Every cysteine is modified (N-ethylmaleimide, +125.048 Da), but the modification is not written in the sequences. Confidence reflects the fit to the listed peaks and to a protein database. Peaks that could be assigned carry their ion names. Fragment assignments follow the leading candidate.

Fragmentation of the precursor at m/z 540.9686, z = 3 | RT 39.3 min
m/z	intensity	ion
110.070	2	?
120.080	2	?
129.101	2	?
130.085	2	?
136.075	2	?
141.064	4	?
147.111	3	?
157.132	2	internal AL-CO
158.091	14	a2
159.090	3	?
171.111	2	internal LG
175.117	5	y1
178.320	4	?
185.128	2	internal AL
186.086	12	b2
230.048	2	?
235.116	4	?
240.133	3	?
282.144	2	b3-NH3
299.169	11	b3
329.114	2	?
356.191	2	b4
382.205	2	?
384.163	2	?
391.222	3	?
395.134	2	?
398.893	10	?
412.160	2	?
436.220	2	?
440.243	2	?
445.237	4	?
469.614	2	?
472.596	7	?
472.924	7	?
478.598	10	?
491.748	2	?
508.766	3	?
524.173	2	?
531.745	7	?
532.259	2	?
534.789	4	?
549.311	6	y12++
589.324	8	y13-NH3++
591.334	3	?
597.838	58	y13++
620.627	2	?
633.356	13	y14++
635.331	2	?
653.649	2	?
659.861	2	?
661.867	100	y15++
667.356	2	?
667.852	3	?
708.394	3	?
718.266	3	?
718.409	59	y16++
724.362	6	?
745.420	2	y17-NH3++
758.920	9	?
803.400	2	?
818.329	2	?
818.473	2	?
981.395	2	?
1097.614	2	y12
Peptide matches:
  NALGAPPATAAGAGLGRR - good, 90%
Mods: none; Precursor error: -1.0 ppm; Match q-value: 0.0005; Order taken from the database: N1-A2, P7-R17

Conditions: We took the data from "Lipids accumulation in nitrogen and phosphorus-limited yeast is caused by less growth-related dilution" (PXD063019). Organisms in this study: Yarrowia lipolytica and Rhodotorula toruloides. Conditions of this sample: strain: IFO0880; material: cells; method: label-free data-dependent acquisition, Orbitrap Fusion Lumos. Proteolytic enzyme: trypsin. Fragmentation | HCD.